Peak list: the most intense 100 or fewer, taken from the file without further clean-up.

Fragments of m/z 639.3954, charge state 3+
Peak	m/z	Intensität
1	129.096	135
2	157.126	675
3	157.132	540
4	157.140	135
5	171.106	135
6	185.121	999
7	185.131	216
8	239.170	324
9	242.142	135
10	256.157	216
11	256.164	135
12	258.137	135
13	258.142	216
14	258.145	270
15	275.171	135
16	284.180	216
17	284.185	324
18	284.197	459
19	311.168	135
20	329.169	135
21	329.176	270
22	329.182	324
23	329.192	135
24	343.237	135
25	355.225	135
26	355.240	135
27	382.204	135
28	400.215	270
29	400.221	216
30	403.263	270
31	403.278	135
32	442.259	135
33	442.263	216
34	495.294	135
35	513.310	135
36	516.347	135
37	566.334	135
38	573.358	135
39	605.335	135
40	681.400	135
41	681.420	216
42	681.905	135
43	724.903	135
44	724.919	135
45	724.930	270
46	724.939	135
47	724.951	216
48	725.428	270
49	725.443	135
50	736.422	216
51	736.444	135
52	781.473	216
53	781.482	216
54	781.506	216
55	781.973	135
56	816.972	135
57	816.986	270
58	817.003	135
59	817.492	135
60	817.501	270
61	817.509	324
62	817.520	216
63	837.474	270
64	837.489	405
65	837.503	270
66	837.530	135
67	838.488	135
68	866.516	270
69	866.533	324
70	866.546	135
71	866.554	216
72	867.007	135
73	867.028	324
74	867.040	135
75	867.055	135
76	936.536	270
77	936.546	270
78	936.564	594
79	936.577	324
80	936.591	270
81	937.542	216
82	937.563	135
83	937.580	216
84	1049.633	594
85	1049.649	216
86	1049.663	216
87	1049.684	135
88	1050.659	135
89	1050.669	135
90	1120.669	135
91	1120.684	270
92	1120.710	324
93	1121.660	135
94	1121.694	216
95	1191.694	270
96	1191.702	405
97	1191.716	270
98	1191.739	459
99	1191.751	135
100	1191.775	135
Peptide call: ALVALSGIAAIVTYGLKGAK
Confidence: high
PTMs: none
Calculated monoisotopic mass: 1915.1506 Da
Precursor error: +7.2 ppm
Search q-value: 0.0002
Observed mass: 1915.164 Da
Order not shown by the fragments: A1-L2, G7-I8, Y14-G15, G18-K20
Assigned peaks: 275.171 [y3] | 403.263 [y4] | 516.347 [y5] | 736.444 [y7] | 837.489 [y8] | 936.546 [y9] | 1049.633 [y10] | 1120.669 [y11] | 1191.716 [y12] | 681.420 [y14++] | 724.930 [y15++] | 781.473 [y16++] | 816.986 [y17++] | 866.516 [y18++] | 185.131 [b2] | 284.197 [b3] | 355.240 [b4] | 725.443 [b8] | 258.145 [y3-NH3] | 157.132 [a2] | 256.164 [IAA internal] | 329.182 [ALSG internal] | 725.428 [y15++ isotope] | 781.973 [y16++ isotope] | 817.492 [y17++ isotope] | 838.488 [y8 isotope]

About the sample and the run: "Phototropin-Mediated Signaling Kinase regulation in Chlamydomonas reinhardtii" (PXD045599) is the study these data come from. The sample was taken from Chlamydomonas reinhardtii. Protein digestion was performed with trypsin. Data acquired on TripleTOF 5600.